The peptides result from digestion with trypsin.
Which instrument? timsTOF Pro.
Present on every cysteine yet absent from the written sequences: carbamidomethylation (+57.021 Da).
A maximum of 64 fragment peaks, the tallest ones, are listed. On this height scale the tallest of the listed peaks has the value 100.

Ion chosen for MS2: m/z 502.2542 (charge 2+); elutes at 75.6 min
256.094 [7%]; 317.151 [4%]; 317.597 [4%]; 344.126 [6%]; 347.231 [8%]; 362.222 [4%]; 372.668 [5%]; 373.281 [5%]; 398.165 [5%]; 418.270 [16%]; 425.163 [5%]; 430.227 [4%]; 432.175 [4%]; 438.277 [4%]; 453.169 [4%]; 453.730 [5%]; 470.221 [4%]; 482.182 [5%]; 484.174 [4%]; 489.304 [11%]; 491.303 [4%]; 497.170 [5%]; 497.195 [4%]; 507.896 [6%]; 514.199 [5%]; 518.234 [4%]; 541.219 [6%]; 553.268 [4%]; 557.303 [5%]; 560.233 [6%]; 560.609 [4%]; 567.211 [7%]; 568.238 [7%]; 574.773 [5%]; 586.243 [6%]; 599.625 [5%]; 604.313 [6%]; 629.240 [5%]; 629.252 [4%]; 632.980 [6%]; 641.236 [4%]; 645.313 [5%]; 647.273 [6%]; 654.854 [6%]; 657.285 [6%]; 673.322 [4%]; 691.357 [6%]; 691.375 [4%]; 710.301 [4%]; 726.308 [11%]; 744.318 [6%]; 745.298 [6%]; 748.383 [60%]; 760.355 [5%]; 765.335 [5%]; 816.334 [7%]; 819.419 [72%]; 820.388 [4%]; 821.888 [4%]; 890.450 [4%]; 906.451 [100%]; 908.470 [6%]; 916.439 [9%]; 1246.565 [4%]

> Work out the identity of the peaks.
347.231 y3 +SIK, 418.270 y4 +A, 489.304 y5 +A, 691.357 y7 +SD, 748.383 y8 +G, 819.419 y9 +A, 906.451 y10 +S, 453.730 y10(2+), 586.243 b7, 657.285 b8 +A, 744.318 b9 +S, 497.195 b6-H2O, 568.238 b7-H2O, 726.308 b9-H2O

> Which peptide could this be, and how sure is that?
PSAGSDAASIK, probability 99%